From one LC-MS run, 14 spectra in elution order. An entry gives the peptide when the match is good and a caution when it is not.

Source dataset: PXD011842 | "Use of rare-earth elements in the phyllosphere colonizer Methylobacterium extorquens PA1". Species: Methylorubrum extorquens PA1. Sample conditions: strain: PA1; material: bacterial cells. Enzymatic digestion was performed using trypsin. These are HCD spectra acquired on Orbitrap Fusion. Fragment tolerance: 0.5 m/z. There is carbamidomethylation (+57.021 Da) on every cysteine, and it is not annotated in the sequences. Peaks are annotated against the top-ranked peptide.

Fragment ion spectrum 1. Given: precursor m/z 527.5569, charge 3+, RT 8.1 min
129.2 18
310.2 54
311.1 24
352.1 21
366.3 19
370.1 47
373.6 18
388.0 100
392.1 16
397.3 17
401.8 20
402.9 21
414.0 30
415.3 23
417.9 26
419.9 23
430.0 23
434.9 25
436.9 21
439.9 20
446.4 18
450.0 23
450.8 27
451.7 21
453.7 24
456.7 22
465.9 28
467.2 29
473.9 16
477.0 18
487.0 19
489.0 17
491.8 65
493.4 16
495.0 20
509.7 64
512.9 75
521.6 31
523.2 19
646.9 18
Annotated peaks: none
Proposed peptide: unidentified

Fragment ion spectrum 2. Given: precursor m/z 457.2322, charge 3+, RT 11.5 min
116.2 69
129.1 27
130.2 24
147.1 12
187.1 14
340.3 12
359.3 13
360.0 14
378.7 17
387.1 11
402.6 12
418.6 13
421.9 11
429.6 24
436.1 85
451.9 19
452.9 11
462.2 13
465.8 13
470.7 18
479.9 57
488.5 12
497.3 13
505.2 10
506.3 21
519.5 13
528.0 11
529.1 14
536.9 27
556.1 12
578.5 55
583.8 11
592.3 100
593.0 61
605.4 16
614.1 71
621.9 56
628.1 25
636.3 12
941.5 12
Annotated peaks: 116.2: y1 +P; 187.1: y2 +A; 614.1: y6; 378.7: b6(2+); 429.6: b7(2+) +T; 479.9: b8(2+) +T; 592.3: b10(2+) +PQ; 628.1: b11(2+) +A; 470.7: b8-H2O(2+); 129.1: a1
Proposed peptide: RAQREDTTPQAP - 0.90

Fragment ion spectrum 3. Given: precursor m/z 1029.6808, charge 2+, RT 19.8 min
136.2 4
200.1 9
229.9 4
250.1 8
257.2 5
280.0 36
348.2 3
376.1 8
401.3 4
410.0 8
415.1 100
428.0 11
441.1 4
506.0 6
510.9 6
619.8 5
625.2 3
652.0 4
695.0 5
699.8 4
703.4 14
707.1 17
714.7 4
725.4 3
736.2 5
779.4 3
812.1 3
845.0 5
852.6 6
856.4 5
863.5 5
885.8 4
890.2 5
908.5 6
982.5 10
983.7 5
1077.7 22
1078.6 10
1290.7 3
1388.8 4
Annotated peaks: none
Proposed peptide: no confident match

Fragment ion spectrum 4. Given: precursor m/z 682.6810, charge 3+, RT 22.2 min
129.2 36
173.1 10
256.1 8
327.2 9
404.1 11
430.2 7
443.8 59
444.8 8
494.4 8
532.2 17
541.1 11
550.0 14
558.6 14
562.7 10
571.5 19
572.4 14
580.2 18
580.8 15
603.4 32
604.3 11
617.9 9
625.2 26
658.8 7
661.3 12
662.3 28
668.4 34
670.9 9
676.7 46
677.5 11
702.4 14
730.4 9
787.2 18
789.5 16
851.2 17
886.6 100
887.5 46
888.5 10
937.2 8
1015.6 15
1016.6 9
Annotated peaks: 129.2: b2 +AG; 580.2: b11(2+); 430.2: b12(3+) +E; 787.2: b15(2+) +QVG; 562.7: b16(3+) +L; 571.5: b11-H2O(2+); 886.6: y16-H2O(2+) or b17(2+); 676.7: p-H2O(3+)
Proposed peptide: AGQGRAMARMEEQVGLSVR - 0.25

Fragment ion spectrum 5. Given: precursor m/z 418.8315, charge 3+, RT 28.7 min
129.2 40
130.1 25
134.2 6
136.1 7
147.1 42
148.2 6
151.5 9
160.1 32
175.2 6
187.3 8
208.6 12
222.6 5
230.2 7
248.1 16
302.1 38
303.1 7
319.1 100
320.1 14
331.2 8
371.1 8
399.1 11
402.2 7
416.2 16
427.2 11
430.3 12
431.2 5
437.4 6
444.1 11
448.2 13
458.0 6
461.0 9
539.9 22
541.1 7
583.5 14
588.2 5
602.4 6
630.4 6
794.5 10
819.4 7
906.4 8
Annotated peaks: none
Proposed peptide: none found

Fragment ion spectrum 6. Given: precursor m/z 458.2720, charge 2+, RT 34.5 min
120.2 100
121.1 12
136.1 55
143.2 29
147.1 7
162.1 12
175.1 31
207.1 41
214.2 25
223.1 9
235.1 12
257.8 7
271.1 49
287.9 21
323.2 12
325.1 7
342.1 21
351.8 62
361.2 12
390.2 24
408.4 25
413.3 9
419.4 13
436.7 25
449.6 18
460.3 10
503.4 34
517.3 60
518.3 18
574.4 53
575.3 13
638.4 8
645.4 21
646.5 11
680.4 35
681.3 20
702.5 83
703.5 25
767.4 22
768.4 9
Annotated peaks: 147.1: y1 +K; 503.4: y4 +REA; 574.4: y5 +A; 287.9: y5(2+); 645.4: y6 +A; 323.2: y6(2+); 143.2: b2 +AA; 271.1: b3 +K; 342.1: b4 +A; 413.3: b5 +A; 325.1: b4-NH3; 680.4: b7-H2O; 449.6: p-H2O(2+); 575.3: y5 M+1; 646.5: y6 M+1; 681.3: b7-H2O M+1
Proposed peptide: AAKAAREAK - 0.50

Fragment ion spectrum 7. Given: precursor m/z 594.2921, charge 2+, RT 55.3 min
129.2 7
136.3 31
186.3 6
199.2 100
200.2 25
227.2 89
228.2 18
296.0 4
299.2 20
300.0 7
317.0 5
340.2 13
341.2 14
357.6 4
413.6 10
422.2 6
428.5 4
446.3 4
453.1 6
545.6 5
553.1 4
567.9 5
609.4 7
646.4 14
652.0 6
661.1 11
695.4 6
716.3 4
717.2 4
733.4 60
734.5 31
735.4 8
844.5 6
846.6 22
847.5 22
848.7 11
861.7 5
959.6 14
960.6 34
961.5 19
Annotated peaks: 317.0: y3 +GKI; 733.4: y7; 716.3: y7-NH3; 844.5: y8-NH3; 422.2: y8-H2O(2+); 299.2: a2 or y3-H2O; 734.5: y7 M+1
Proposed peptide: YYQMGIDGKI - 0.40 / YYQMGLDGKI - 0.40
I/L variants: identical fragment masses.

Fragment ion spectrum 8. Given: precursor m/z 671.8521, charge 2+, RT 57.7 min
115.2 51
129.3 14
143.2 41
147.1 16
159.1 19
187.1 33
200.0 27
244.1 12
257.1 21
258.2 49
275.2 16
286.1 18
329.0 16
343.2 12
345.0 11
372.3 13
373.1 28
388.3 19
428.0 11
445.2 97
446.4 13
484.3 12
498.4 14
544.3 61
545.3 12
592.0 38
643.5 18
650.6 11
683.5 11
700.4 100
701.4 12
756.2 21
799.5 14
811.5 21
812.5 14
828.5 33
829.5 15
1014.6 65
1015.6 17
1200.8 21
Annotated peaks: none
Proposed peptide: no reliable match

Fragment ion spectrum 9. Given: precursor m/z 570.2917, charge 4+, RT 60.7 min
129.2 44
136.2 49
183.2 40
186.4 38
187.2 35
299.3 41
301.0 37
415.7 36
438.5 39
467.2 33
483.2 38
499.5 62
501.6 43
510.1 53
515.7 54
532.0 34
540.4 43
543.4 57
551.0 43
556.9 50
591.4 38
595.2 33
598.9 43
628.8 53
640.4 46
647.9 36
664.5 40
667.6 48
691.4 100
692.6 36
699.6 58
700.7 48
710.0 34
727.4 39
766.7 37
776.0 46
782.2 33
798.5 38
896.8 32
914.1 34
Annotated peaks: none
Proposed peptide: no confident match

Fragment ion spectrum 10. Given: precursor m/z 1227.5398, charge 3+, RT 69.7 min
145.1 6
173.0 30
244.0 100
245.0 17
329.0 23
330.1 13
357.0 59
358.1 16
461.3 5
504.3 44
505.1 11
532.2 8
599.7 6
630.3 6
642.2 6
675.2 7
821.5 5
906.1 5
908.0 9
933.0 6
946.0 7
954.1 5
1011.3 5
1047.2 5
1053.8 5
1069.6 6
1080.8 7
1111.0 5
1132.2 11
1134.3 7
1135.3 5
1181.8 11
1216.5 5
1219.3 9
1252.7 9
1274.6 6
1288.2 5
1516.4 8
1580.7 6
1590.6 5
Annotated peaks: none
Proposed peptide: none found

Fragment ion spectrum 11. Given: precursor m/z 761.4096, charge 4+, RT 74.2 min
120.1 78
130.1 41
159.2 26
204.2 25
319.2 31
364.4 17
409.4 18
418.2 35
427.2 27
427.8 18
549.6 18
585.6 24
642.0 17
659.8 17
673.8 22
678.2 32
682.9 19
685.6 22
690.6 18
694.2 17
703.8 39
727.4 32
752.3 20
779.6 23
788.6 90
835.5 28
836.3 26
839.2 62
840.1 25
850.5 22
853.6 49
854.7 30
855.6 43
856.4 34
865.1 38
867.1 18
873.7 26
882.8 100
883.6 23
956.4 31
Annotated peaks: none
Proposed peptide: no reliable match

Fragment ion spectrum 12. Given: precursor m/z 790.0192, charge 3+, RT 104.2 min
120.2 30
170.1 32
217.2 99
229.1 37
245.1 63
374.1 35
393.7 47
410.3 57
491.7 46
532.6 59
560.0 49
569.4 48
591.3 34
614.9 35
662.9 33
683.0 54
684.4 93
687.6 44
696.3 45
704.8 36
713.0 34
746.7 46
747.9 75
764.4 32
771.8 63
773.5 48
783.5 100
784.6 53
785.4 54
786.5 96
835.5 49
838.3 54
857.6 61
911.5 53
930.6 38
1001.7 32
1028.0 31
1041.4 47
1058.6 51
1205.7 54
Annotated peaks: none
Proposed peptide: no peptide assigned

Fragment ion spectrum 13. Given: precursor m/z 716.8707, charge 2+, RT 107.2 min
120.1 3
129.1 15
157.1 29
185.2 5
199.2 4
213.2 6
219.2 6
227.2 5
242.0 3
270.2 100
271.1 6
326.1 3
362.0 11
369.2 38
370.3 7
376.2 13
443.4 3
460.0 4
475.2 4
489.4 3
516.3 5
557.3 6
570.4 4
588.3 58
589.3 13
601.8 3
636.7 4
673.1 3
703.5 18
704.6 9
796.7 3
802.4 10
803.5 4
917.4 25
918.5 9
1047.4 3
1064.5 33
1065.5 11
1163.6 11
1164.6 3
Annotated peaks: none
Proposed peptide: no peptide assigned

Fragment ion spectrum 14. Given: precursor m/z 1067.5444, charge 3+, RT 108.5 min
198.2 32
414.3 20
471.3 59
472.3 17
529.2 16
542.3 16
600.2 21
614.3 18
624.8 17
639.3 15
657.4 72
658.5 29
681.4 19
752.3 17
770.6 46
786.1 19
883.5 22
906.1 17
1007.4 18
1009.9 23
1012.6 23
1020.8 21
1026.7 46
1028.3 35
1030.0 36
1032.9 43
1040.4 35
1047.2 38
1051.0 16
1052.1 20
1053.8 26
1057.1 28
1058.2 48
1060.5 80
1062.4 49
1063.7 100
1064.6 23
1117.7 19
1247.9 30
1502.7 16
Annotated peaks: 414.3: y4; 471.3: y5 +G; 600.2: y6 +E; 657.4: y7 +G; 770.6: y8 +I; 883.5: y9 +I; 1030.0: y19(2+); 786.1: b14(2+); 639.3: y7-H2O; 752.3: y8-H2O; 472.3: y5 M+1; 658.5: y7 M+1
Proposed peptide: LNPAVEEILYPAMEDYQLDLIIGEGPAAR - 0.90